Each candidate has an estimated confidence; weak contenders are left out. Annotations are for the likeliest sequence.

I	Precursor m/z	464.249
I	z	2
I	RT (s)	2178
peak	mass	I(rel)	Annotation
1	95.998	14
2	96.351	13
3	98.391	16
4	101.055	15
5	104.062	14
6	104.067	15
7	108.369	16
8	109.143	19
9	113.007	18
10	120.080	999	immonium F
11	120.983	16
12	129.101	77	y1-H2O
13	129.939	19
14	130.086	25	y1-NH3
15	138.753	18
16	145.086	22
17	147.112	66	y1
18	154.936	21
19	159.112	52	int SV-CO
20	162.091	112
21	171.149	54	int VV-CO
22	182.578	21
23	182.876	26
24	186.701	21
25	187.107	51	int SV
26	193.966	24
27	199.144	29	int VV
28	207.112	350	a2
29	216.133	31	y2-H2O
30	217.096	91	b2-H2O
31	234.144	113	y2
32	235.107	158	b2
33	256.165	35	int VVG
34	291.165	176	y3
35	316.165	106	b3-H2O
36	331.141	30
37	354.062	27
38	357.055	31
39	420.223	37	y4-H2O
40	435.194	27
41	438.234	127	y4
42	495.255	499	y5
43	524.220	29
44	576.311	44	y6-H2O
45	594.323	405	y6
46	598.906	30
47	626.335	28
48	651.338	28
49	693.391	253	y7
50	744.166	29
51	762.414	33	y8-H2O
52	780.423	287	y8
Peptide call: FSVVGFGSK
Conf.: 99%
Mods: none | Intensity explained: 85% | Bonds covered: 8 of 8 | Protein match: Flavodoxin/nitric oxide synthase (Fjoh_4069, A5FCJ8) | Residues: 416-424 | Residues the ladder does not order: none

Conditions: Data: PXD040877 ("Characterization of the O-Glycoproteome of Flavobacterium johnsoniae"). This sample is of Flavobacterium johnsoniae UW101 origin. Experimental condition: strain: UW101; extract: SDS-PAGE gel bands, trypsin digest. The protease here was trypsin. Acquired on Orbitrap Fusion Lumos.